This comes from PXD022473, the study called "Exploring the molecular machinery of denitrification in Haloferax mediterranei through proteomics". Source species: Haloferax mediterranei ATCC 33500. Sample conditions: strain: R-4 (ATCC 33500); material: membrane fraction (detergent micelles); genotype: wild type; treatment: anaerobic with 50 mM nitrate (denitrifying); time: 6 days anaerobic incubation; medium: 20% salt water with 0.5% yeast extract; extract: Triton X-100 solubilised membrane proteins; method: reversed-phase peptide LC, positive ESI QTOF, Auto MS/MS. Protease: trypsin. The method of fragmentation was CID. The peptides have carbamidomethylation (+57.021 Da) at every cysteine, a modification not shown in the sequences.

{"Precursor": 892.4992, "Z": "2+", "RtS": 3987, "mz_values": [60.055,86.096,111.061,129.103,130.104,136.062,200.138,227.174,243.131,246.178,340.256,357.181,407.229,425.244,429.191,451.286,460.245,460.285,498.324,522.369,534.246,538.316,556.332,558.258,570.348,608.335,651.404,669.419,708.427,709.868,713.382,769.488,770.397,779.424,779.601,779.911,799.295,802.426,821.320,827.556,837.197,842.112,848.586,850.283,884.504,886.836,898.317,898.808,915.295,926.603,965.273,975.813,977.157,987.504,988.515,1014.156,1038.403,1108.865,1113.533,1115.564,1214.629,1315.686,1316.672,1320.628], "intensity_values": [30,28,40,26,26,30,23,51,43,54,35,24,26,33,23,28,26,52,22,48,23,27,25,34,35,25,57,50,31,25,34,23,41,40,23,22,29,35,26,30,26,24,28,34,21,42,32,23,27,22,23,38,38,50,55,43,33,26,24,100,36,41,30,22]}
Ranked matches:
1) IIIETVGAGQNEVDVVK [very high, 99%]
Elemental formula: C78H134N20O27
Monoisotopic mass: 1782.9727 Da
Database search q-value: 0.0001
Precursor neutral mass: 1782.984 Da
Fragment assignments: 86.096 imm. L/I | 227.174 b2 | 246.178 y2 | 340.256 b3 | 451.286 b4-H2O | 460.285 y4 | 570.348 b5 | 651.404 b6-H2O | 669.419 b6 | 708.427 b7-H2O | 770.397 y15-H2O²⁺ | 779.424 y15²⁺ | 802.426 y7 | 987.504 y9 | 988.515 y9 isotope | 1115.564 y11 | 1214.629 y12 | 1315.686 y13